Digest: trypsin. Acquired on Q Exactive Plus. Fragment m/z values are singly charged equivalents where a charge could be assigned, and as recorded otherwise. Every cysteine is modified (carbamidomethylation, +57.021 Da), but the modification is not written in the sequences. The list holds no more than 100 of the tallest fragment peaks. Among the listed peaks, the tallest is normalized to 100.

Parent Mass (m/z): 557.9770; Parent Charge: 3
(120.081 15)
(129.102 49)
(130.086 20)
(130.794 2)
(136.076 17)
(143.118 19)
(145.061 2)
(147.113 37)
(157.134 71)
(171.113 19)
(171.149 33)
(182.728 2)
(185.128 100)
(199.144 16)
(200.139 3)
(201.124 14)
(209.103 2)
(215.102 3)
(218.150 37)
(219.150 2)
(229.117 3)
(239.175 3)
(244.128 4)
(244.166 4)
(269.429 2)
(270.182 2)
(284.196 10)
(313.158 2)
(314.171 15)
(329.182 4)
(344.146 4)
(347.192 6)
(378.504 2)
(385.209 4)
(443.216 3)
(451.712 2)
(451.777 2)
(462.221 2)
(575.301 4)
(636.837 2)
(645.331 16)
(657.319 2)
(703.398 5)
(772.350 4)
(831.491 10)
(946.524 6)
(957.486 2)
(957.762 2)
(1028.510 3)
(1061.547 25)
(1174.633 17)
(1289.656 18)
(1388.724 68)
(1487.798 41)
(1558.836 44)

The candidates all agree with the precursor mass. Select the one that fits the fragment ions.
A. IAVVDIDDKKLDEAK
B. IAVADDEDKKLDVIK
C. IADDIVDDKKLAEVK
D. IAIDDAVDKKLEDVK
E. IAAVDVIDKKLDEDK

A
b and y ion matches: 17 for A, 6 for B, 4 for C, 4 for D and 4 for E.

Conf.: 99%
Peak assignments: 129.102 = y1-H2O | 130.086 = y1-NH3 | 143.118 = int AV-CO | 147.113 = y1 | 157.134 = a2 | 171.113 = int AV | 171.149 = int VV-CO | 185.128 = b2 | 199.144 = int VV | 200.139 = y2-H2O | 201.124 = y2-NH3 | 215.102 = int VD | 218.150 = y2 | 229.117 = int DI | 244.128 = int DK | 270.182 = int AVV | 284.196 = b3 | 314.171 = int VVD | 329.182 = y3-H2O | 344.146 = int DID | 347.192 = y3 | 385.209 = int AVVD | 443.216 = int VDID | 462.221 = y4 | 575.301 = y5 | 645.331 = y11²⁺ | 703.398 = y6 | 831.491 = y7 | 946.524 = y8 | 1061.547 = y9 | 1174.633 = y10 | 1289.656 = y11 | 1388.724 = y12 | 1487.798 = y13 | 1558.836 = y14